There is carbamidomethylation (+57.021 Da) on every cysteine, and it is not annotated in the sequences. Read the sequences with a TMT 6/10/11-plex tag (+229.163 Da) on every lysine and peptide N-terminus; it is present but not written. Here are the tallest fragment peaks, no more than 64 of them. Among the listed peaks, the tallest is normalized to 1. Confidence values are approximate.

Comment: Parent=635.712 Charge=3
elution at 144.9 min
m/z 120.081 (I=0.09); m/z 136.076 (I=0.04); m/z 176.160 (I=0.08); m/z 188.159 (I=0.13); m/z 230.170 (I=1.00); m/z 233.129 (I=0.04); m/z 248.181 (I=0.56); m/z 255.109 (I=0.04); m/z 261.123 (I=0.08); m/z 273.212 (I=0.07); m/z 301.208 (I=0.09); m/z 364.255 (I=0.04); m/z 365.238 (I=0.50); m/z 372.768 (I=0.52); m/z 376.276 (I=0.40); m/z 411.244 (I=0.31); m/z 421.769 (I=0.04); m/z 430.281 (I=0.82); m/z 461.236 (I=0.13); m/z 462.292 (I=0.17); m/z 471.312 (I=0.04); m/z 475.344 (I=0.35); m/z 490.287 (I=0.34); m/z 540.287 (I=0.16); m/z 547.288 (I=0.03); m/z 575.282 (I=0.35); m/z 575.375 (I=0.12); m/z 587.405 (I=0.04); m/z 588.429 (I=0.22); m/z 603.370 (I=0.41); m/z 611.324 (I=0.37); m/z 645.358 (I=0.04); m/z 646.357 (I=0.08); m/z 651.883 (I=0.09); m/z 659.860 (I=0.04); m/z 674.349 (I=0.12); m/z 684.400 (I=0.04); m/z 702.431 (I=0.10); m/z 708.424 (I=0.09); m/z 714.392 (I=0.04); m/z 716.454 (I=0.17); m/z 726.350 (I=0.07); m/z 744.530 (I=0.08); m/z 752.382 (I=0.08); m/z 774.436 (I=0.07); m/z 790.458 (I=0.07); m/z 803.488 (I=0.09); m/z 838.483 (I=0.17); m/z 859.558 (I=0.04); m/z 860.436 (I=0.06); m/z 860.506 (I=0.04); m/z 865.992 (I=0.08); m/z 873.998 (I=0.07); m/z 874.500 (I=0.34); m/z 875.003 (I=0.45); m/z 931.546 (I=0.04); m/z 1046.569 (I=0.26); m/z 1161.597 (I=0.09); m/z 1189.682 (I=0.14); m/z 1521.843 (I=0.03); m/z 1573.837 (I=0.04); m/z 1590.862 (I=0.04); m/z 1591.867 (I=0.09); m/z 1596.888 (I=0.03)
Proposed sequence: PYLISGADDRLVK, 99%
Molecular formula: C81[13C]8H147N19[15N]2O24 | Matched intensity: 51% | Bonds covered: 11 of 12 | Protein: Coatomer subunit beta' (COPB2, P35606) | Location: 200-212 | Observed mass: 1904.114 Da | Order not fixed by the main ion series: P1-Y2
Peak annotations: 136.076 imm(Y), 230.170 intact tag, 364.255 y4-NH3²⁺, 372.768 y4²⁺, 376.276 y1, 421.769 y5-NH3²⁺, 430.281 y5²⁺, 462.292 a2, 475.344 y2, 490.287 b2, 575.375 a3, 588.429 y3, 603.370 b3, 651.883 y10²⁺, 708.424 y11²⁺, 716.454 b4, 744.530 y4, 803.488 b5, 859.558 y5, 860.506 b6, 931.546 b7, 1046.569 b8, 1161.597 b9, 1189.682 y9

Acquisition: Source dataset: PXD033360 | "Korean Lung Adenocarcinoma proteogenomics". The origin of the sample is Homo sapiens. Recorded for this sample: material: lung tissue; clinical group: never-smoker lung adenocarcinoma without EGFR or ALK alteration; extract: tryptic peptides, high-pH reversed-phase fraction, global proteome; fraction: 17. Digestion was done with trypsin. Fragmentation: HCD; instrument: Q Exactive.